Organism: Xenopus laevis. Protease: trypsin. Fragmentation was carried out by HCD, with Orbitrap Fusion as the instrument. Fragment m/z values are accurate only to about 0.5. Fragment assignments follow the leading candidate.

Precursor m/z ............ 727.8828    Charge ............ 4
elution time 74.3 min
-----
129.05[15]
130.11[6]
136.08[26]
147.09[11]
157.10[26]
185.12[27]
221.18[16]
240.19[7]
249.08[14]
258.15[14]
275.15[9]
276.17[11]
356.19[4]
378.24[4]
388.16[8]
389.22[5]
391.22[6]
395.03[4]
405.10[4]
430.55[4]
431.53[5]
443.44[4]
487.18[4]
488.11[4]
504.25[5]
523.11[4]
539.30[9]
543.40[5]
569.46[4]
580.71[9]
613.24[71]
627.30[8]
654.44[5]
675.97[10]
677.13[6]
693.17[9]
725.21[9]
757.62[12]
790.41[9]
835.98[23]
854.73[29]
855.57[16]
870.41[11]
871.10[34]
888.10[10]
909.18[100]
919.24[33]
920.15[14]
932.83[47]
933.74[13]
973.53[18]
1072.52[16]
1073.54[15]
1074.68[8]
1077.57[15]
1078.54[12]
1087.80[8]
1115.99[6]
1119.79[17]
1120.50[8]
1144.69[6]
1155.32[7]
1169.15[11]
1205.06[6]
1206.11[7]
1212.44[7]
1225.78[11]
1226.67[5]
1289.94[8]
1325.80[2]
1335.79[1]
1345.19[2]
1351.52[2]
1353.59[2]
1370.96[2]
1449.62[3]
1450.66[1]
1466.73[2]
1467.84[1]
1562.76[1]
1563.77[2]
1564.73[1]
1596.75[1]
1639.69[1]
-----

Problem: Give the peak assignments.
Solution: 129.05 (y1-H2O), 136.08 (Y immonium), 147.09 (y1), 157.10 (a2), 185.12 (b2), 258.15 (y2-NH3), 275.15 (y2), 388.16 (y3), 405.10 (b4), 543.40 (y9^2), 580.71 (y15^3), 613.24 (y16^3), 693.17 (y12^2), 757.62 (y13^2), 854.73 (y23^3 or b16^2), 870.41 (y15^2), 909.18 (y24^3), 919.24 (y16^2), 932.83 (y25^3), 973.53 (b9), 1072.52 (b10)

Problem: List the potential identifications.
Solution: LAYGPGREEVPPEEIADRELAEVLQK (prob. 0.99)

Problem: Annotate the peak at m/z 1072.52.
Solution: The ion at m/z 1072.52 is b10, corresponding to the first 10 residues (LAYGPGREEV), charge 1+.

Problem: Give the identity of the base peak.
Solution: The peak at m/z 909.18 comes from y24^3, that is, the last 24 residues (YGPGREEVPPEEIADRELAEVLQK), charge 3+.